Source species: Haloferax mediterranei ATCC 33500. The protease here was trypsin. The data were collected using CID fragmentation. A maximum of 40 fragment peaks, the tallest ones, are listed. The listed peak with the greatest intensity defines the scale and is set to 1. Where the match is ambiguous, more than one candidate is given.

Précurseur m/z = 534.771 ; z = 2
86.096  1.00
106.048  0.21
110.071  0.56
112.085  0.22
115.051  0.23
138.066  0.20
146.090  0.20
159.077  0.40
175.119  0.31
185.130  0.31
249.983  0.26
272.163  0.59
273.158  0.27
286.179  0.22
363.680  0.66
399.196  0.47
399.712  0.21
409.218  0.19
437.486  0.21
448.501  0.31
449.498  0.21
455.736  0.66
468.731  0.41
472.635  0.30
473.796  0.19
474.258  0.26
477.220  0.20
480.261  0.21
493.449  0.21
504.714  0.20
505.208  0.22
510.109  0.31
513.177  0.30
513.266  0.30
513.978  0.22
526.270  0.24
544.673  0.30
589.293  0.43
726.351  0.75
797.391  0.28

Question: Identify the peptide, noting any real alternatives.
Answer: TGLAHDLADR
How sure: 90%
Runners-up: none in contention

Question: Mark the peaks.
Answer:
86.10 L/I immonium
110.07 H immonium
159.08 b2+
175.12 y1+
185.13 LA internal
272.16 b3+
363.68 y6++
399.20 y7++
455.74 y8++
474.26 y4+
480.26 b5+
526.27 precursor-NH3++
589.29 y5+
726.35 y6+
797.39 y7+

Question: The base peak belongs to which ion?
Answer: The m/z 86.096 peak is L/I immonium, meaning the immonium ion of leucine or isoleucine.

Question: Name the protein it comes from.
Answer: DUF4872 domain-containing protein (HFX_6060, I3RAC7), residues 269 to 278.